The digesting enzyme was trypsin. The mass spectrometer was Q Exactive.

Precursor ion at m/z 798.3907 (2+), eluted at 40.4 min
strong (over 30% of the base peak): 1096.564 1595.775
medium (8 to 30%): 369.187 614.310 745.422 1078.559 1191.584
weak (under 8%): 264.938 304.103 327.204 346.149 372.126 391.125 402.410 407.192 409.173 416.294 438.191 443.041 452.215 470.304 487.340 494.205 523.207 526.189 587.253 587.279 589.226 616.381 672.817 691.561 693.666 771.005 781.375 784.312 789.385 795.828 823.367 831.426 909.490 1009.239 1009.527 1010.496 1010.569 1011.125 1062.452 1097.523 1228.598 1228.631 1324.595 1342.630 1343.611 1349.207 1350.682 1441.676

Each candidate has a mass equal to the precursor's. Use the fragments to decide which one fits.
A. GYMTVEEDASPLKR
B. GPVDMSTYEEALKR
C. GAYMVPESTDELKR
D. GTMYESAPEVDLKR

Select B (GPVDMSTYEEALKR). Tally of matched b and y ions: 1 for A, 10 for B, 1 for C and 1 for D.

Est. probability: 99%
Annotation: y3 (416.29), y4-NH3 (470.30), y4 (487.34), TYEE internal (523.21), b6 (587.25), y10++ (614.31), y5 (616.38), y6 (745.42), precursor-H2O++ (789.39), y8 (1009.53), y9-H2O (1078.56), y9 (1096.56), y11-H2O (1324.60), y11 (1342.63), y12 (1441.68), precursor (1595.78)